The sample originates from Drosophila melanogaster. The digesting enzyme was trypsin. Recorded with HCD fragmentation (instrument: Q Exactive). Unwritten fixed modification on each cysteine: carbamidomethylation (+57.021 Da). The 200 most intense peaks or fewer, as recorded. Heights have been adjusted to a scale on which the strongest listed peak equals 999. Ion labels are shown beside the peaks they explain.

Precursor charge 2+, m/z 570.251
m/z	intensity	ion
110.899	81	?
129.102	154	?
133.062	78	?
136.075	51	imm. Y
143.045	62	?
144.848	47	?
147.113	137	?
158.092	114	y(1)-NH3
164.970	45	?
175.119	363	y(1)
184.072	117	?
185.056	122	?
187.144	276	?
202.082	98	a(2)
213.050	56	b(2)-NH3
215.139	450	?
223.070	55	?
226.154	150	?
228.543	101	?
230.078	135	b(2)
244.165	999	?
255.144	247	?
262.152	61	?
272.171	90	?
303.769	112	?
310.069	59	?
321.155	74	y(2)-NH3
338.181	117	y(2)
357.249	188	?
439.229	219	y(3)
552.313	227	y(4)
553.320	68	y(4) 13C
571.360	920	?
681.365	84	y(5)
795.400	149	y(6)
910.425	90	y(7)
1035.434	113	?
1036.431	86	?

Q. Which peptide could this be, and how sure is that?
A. NDDNELTYR (0.99)

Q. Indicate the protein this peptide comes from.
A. long-chain-fatty-acid--CoA ligase (Acsl, A0A0B4KFE4), residues 72 to 80 (other genes whose proteins hold it: 2).

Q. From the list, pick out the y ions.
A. y1, y2, y3, y4, y5, y6 and y7.